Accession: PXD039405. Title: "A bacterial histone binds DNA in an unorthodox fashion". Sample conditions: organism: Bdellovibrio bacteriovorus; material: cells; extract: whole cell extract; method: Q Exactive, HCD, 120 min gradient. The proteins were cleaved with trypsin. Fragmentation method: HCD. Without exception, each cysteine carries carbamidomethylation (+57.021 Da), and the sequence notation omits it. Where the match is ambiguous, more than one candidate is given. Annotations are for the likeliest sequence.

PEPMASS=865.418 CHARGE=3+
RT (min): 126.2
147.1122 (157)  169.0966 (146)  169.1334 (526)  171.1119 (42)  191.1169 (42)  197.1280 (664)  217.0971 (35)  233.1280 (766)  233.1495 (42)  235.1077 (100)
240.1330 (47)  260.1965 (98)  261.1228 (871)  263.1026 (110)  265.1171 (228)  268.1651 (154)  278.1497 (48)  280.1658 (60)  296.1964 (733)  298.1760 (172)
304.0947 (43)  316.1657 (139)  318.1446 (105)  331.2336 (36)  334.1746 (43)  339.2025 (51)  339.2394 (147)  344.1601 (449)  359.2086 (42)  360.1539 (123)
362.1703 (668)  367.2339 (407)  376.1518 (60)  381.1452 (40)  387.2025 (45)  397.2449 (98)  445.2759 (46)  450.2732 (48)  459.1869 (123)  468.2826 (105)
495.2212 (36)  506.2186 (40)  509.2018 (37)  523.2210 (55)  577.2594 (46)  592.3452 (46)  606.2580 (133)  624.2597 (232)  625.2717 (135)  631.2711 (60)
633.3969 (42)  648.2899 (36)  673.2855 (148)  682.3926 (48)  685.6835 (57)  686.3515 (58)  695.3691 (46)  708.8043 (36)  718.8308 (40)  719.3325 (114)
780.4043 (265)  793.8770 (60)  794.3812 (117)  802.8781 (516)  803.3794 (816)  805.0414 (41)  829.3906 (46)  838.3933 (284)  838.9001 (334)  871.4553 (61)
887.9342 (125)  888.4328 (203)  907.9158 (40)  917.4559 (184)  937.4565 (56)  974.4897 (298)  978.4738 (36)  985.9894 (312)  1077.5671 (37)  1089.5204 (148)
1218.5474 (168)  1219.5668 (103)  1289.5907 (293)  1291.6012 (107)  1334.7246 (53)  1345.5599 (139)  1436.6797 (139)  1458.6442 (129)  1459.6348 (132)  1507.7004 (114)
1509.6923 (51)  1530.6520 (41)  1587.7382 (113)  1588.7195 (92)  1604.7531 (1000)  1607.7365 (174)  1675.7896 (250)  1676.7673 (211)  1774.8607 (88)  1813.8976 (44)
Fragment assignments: 147.1122 = y1, 260.1965 = y2, 331.2336 = y3, 445.2759 = y4, 592.3452 = y5, 780.4043 = y7, 917.4559 = y8, 974.4897 = y9, 1089.5204 = y10, 1218.5474 = y11, 1289.5907 = y12, 1436.6797 = y13, 718.8308 = y13(2+), 1507.7004 = y14, 1604.7531 = y15, 802.8781 = y15(2+), 1675.7896 = y16, 838.3933 = y16(2+), 1774.8607 = y17, 887.9342 = y17(2+), 937.4565 = y18(2+), 985.9894 = y19(2+), 263.1026 = b2, 360.1539 = b3, 523.2210 = b4, 624.2597 = b5, 907.9158 = b17(2+), 1587.7382 = y15-NH3, 793.8770 = y15-H2O(2+), 829.3906 = y16-H2O(2+), 606.2580 = b5-H2O, 235.1077 = a2, 495.2212 = a4, 240.1330 = int. APA, 268.1651 = int. VAP, 280.1658 = int. TPV-H2O, 296.1964 = int. PVV, 298.1760 = int. TPV, 316.1657 = int. PAF, 339.2025 = int. VAPA, 344.1601 = int. PYT-H2O, 362.1703 = int. PYT, 367.2339 = int. PVVA, 376.1518 = int. DPY, 387.2025 = int. APAF, 397.2449 = int. TPVV, 631.2711 = int. PAFAED, 803.3794 = y15(2+) iso1, 838.9001 = y16(2+) iso1, 888.4328 = y17(2+) iso1
Best candidate: FDPYTPVVAPAFAEDGHGMFNAIK
Chance of being right: 0.99
Alternatives: none in contention
Theoretical neutral mass: 2593.2311 Da
Matched intensity: 61%
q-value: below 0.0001
Protein: Polyphosphate kinase (ppk, Q6MP55)
Protein's organism: Bdellovibrio bacteriovorus
Observed mass: 2593.232 Da